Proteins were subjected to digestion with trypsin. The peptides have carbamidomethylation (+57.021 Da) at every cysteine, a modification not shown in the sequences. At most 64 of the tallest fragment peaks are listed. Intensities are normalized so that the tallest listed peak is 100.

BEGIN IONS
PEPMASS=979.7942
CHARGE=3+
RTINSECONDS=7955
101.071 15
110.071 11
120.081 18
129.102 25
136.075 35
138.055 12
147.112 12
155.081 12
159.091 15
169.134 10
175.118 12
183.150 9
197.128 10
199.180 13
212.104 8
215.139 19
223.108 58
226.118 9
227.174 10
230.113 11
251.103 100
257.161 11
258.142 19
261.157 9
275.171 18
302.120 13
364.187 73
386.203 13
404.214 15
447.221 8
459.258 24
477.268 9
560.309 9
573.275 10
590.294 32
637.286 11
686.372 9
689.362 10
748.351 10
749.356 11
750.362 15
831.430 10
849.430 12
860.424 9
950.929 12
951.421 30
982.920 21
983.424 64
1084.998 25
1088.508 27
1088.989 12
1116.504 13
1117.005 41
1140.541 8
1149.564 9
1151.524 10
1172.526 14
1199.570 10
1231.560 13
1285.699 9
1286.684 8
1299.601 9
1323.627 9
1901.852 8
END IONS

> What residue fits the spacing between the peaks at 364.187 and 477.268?
Here the gap is 113.081, a match for leucine or isoleucine (L/I) with its residue mass of 113.084.

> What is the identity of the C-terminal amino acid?
K (lysine).

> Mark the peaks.
mz,ion
147.11,y1 +K
275.17,y2 +Q
404.21,y3 +E
590.29,y4 +W
689.36,y5 +V
1151.52,y8 +WEM(+15.99)
982.92,y15++
1116.50,y18++ +GPL
251.10,b2 +SY
364.19,b3 +I
477.27,b4 +L
129.10,y1-H2O
257.16,y2-H2O
258.14,y2-NH3
386.20,y3-H2O
950.93,y15-CH4SO++
459.26,b4-H2O
560.31,b5-H2O
223.11,a2
155.08,GP internal
197.13,LT-H2O internal
199.18,IL-CO internal
212.10,PN internal
215.14,LT internal
227.17,IL internal
230.11,TQ internal
101.07,immonium Q
110.07,immonium H
120.08,immonium F
136.08,immonium Y
159.09,immonium W

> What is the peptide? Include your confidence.
SYILTQGPLPNTCGHFWEM(+15.99)VWEQK
Assignment confidence: 99%